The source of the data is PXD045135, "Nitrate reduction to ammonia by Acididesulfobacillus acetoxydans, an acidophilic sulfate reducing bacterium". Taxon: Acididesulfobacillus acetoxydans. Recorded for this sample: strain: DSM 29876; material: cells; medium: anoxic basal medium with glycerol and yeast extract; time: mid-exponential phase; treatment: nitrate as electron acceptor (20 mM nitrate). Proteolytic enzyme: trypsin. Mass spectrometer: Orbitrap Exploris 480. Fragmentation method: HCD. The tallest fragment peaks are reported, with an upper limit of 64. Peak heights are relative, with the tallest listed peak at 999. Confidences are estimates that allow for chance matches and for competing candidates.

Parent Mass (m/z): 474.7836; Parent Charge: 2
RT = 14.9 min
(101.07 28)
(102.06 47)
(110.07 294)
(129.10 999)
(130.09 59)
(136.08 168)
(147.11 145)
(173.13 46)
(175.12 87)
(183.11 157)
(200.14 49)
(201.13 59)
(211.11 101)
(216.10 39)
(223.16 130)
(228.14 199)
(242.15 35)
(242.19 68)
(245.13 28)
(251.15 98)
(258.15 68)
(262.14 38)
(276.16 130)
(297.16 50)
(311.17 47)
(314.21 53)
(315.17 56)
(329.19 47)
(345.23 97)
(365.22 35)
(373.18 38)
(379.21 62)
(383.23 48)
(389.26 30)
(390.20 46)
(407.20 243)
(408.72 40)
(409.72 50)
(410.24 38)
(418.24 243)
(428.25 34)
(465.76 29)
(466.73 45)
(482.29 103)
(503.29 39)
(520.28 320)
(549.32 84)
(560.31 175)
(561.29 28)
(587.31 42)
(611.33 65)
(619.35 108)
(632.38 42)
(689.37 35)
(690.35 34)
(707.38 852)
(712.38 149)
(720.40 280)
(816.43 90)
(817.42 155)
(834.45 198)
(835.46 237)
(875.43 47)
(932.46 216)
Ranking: {"IKFGLQDK": 0.99}
Modifications: none
Chemical formula: C44H73N11O12
Mass error: +9.1 ppm
Intensity explained: 37%
Backbone bonds with an ion: 7 of 7
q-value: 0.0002
From protein: GDP-mannose 4,6-dehydratase (gmd, A0A8S0WKS7)
Position in protein: 198-205
Observed mass: 947.553 Da
Order not fixed by the main ion series: none
Fragment matches:
immonium Q	101.07
y1-H2O	129.10
y1-NH3	130.09
y1	147.11
b2	242.19
y2	262.14
y3-NH3	373.18
b3	389.26
y3	390.20
y7-NH3^2	409.72
y7^2	418.24
y4	503.29
y5	560.31
y6-H2O	689.37
y6-NH3	690.35
y6	707.38
Looks chimeric with: LNTVIMEK [z=2] - b2 228.14, y2 276.16, b3 329.19, y3 407.20, b4 428.25, y4 520.28, y5 619.35, y6 720.40, y7 834.45